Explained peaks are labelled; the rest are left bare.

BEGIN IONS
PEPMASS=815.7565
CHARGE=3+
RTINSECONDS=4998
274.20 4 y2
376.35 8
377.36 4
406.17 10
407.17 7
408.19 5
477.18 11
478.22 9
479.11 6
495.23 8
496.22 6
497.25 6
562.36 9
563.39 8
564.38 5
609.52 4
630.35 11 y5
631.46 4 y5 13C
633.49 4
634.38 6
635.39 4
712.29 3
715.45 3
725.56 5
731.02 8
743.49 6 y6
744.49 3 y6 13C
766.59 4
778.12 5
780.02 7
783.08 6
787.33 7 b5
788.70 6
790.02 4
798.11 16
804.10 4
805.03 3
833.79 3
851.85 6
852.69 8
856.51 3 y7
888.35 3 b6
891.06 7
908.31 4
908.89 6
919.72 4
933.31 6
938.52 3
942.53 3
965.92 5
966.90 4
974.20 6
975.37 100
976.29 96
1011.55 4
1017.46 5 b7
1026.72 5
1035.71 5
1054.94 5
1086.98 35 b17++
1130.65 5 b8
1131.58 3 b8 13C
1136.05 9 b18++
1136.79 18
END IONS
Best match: (tmt)-DDLDVTELSNEELLDQLVR (90%)
Modified residues: a TMT 6/10/11-plex tag on the N-terminus
Elemental formula: C101[13C]4H174N25[15N]O40
Theoretical neutral mass: 2444.2485 Da
Precursor error: -0.3 ppm
Intensity explained: 17%
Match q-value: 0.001
Source protein: Lamina-associated polypeptide 2, isoforms alpha/zeta (Tmpo, Q61033)
Taxon: Mus musculus
Order taken from the database: D1-V5, S9-E12, D15-L17

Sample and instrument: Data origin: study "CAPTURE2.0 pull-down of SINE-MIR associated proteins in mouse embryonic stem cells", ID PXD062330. Origin (species): Mus musculus. Sample details: strain: embryonic stem cells; material: cells; extract: CAPTURE2.0 biotin pull-down (biotinylated dCas9 with MIR-targeting sgRNAs). Peptides were generated by digestion with trypsin. These are CID spectra acquired on Orbitrap Eclipse. Fragments were measured at unit resolution, so match them within 0.5 m/z.